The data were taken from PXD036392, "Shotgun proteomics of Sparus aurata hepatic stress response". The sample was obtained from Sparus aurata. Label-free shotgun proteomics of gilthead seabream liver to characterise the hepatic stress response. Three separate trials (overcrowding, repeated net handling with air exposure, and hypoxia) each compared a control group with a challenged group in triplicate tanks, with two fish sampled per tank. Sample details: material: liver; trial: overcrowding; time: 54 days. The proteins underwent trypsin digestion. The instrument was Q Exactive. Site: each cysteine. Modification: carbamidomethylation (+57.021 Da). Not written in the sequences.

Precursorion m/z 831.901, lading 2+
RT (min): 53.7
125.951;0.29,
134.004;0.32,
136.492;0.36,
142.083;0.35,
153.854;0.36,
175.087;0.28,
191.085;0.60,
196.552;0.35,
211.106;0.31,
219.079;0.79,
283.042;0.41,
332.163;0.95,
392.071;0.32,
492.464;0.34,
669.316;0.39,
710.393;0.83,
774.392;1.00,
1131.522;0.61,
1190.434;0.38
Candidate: M[+15.9949]AISINQDPM[+15.9949]GIQGR
Conf.: fairly high
PTMs: oxidation on M1 and oxidation on M10
Chemical formula: C67H115N21O24S2
Bond coverage: 4 of 14
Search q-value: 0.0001
Protein match: Alpha-galactosidase (NAGA, A0A671WXG3)
Protein positions: 303-317
Taxon: Sparus aurata
Precursor neutral mass: 1661.787 Da
Marked peaks: 191.09: a2 | 219.08: b2 | 332.16: b3 | 710.39: y7-CH4SO | 774.39: b7 | 1131.52: y10